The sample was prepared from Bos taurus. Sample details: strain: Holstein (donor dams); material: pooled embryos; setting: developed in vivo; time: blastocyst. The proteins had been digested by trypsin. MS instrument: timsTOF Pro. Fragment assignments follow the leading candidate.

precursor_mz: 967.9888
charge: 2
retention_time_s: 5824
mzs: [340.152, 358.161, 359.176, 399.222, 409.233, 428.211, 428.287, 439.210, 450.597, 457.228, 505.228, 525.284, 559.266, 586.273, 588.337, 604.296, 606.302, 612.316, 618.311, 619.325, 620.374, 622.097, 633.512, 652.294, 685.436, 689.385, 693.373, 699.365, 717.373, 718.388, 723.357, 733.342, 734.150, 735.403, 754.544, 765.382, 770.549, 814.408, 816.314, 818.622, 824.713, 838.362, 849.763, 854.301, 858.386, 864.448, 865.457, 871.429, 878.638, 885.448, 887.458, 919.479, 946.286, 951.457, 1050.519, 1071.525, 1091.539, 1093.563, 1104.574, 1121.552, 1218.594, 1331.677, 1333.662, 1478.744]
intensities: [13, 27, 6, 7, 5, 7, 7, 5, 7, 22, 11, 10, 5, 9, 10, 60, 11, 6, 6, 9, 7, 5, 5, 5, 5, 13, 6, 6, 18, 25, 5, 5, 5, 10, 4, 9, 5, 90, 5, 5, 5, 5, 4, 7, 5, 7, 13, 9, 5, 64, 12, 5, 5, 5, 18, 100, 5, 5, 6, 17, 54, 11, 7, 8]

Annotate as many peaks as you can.
340.15,b3-H2O
358.16,b3
428.29,y4
457.23,b4
604.30,b5
689.39,a6
699.37,b6-H2O
717.37,b6
814.41,y7
864.45,b7
885.45,y8
1050.52,b8
1071.53,y9
1093.56,a9
1121.55,b9
1218.59,y10
1331.68,y11
1478.74,y12

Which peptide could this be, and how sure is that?
EDLVFIFWAPEC[Carbamidomethyl]APLK (99%)

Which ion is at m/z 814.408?
That's y7 at m/z 814.408, in other words the last 7 residues (PECAPLK), charge 1+.

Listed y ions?
y4, y7, y8, y9, y10, y11 and y12.